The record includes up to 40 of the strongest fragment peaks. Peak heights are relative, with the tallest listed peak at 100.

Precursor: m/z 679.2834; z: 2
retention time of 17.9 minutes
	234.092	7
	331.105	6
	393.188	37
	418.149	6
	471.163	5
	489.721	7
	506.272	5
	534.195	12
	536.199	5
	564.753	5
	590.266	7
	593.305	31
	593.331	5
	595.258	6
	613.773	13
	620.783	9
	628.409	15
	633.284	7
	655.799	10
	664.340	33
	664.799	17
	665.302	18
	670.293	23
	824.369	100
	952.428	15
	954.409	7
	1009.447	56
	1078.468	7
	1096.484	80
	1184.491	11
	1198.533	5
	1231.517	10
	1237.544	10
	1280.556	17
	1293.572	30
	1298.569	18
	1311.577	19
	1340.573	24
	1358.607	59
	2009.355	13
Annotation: 393.19: y3 | 506.27: y4 | 593.31: y5 | 664.34: y6 | 824.37: y7 | 952.43: y8 | 1009.45: y9 | 1096.48: y10 | 534.20: b5 | 1078.47: y10-H2O | 590.27: y11-H2O 2+ | 331.11: b3-H2O
Candidate sequences: {"C[Carbamidomethyl]TSGQC[Carbamidomethyl]ASISMR": "99%"}
Mods: carbamidomethylation on C1 and carbamidomethylation on C6
Molecular formula: C50H88N18O20S3
Calculated monoisotopic mass: 1356.5584 Da
Explained intensity: 50%
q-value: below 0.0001
From protein: Prolow-density lipoprotein receptor-related protein 1 isoform X1 (LOC106580049, A0A1S3NKZ3)
Location: 449-460
Stretches of unproven order: C1-T2, S10-R12

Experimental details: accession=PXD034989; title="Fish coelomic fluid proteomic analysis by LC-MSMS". Proteins were digested with trypsin. The data come from timsTOF Pro.